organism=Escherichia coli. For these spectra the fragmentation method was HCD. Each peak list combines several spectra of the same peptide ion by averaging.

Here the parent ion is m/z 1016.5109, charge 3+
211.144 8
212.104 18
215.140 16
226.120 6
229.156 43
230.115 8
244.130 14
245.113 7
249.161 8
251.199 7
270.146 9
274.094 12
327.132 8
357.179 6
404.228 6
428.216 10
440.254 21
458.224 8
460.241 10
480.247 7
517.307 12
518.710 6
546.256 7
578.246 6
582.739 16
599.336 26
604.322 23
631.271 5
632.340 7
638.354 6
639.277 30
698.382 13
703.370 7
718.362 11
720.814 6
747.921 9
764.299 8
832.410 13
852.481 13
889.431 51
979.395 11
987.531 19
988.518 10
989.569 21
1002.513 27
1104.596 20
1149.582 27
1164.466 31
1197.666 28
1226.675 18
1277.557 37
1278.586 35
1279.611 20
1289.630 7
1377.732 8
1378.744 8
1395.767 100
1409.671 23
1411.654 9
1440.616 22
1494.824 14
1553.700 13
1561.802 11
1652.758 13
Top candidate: Q[-17.0265]HQSADNSQGQLYIVPTPIGNLADITQR
Confidence: confident
Other contenders: none
Modifications: cyclisation to pyroglutamate on Q1 | Formula: C131H207N39O45 | Protein: Ribosomal RNA small subunit methyltransferase I (rsmI, P67087) | Protein's organism: Escherichia coli | Order taken from the database: Q1-N7, S8-Q9, P16-T17, P18-I19, G20-L22, T26-R28
Matched peaks:
- 404.228: y3 +TQR
- 517.307: y4 +I
- 632.340: y5 +D
- 703.370: y6 +A
- 987.531: y9 +GNL
- 1197.666: y11 +PI
- 599.336: y11++
- 1395.767: y13 +PT
- 698.382: y13++
- 1494.824: y14 +V
- 747.921: y14++
- 764.299: b7
- 979.395: b9 +SQ
- 518.710: b10++ +G
- 1164.466: b11 +Q
- 582.739: b11++
- 1277.557: b12 +L
- 639.277: b12++
- 1440.616: b13 +Y
- 720.814: b13++
- 1553.700: b14 +I
- 1652.758: b15 +V
- 1378.744: y13-NH3
- 211.144: PI internal
- 212.104: TQ-H2O internal
- 215.140: IT internal
- 230.115: TQ internal
- 458.224: DITQ internal
- 988.518: y9 iso1